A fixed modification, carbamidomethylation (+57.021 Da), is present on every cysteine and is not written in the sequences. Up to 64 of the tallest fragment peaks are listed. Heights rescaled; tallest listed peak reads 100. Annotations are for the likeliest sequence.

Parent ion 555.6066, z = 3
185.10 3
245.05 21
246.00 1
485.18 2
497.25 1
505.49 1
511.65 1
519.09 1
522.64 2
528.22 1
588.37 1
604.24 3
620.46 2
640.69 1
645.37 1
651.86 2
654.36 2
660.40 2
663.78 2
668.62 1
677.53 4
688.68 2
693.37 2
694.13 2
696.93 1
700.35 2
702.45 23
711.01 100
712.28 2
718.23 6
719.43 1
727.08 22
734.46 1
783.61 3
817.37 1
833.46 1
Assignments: 245.05 is y2, 604.24 is b5, 711.01 is b13++, 783.61 is y14++
Sequence: VNRAYDNGKGMTIPE (prob. 0.90)
Modified residues: none; Molecular formula: C70H113N21O24S; Monoisotopic mass: 1663.7988 Da; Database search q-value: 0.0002; Source protein: Aconitase-ribosomal protein bL21m fusion protein (aco2, Q9P7D4); Taxon: Schizosaccharomyces pombe

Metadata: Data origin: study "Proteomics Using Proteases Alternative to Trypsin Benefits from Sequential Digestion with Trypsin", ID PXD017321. Sample origin: Schizosaccharomyces pombe OY26. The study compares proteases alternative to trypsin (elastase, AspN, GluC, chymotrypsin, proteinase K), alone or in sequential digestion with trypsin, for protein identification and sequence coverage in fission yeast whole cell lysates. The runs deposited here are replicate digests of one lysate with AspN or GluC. Experimental condition: strain: oy26; material: whole cell lysate; extract: in-gel digest with GluC. Digestion enzyme: Glu-C. MS/MS on LTQ Orbitrap Elite, fragmentation by CID. Fragment m/z values are accurate only to about 0.5.